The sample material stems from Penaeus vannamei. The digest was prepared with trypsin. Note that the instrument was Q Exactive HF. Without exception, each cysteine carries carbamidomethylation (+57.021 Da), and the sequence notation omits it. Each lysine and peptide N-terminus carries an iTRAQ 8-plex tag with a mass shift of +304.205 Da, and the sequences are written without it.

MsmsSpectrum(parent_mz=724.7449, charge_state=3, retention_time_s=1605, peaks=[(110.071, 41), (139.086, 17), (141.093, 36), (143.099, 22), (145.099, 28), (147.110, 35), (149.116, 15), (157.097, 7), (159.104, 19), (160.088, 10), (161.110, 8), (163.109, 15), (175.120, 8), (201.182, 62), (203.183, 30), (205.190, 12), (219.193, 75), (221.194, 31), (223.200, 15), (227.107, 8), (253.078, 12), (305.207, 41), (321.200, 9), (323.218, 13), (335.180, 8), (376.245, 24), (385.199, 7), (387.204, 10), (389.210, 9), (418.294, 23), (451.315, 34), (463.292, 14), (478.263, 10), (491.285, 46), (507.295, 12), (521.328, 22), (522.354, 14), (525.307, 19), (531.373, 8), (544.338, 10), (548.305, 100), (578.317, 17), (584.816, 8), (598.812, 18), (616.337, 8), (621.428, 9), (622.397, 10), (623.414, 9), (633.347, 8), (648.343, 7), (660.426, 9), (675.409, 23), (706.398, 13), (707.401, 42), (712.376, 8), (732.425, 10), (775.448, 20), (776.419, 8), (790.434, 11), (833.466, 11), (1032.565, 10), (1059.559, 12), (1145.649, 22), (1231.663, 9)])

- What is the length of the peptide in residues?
  Length: 14 residues.

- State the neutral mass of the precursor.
  First m/z − 1.00728, then × 3: 2171.213 Da.

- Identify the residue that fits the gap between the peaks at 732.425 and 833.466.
  Subtraction gives 101.041, which matches the residue mass of threonine (T) (101.048).

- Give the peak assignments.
  110.071 [H immonium] | 376.245 [b1] | 451.315 [y1] | 522.354 [y2] | 598.812 [b8²⁺] | 621.428 [y3] | 633.347 [b3] | 648.343 [b9²⁺] | 712.376 [b10²⁺] | 732.425 [b4] | 776.419 [b11²⁺] | 833.466 [b5] | 1059.559 [b7]

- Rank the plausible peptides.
  1) AEQVTPEHVQQVAK - 0.99

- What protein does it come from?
  ATP-dependent (S)-NAD(P)H-hydrate dehydratase (C7M84_006681, A0A423TEC0), residues 179 to 192.

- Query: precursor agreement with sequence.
  The calculated m/z comes out at 724.7459, for an error of -1.4 ppm.

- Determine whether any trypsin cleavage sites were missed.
  None.

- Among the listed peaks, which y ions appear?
  y1, y2 and y3.